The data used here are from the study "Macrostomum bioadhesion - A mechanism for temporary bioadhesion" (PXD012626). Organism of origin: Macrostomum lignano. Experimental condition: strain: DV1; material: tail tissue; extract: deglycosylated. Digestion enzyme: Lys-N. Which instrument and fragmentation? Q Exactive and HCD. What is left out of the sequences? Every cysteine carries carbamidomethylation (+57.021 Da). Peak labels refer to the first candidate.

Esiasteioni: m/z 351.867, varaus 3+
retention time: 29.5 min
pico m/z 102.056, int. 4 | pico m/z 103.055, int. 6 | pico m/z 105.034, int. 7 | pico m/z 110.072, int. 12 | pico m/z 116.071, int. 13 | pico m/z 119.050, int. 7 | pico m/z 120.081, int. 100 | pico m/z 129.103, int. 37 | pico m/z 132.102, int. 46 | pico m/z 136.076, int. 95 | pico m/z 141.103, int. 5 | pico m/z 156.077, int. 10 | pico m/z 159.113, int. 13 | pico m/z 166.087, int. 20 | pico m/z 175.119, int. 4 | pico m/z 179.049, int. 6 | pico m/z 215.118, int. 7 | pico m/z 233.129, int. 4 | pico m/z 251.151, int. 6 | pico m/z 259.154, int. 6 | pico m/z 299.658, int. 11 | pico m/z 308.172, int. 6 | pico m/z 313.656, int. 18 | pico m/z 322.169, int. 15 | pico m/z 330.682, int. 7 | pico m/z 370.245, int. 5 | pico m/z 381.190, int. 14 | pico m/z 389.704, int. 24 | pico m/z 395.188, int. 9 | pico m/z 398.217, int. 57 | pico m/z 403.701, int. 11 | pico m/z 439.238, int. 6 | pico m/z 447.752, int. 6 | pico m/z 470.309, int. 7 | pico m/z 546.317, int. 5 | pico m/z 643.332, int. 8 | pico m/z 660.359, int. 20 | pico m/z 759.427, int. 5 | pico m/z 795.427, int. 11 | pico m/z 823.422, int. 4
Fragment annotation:
immonium F: 120.081
y1: 132.102
immonium Y: 136.076
b5-NH3^2+: 322.169
b5^2+: 330.682
b6-NH3^2+: 403.701
b4: 546.317
b5-NH3: 643.332
b5: 660.359
a6: 795.427
b6: 823.422
Candidate: KRFNNYVL
How sure: 50%
Other contenders: KRFNNYVI (prob. 50%)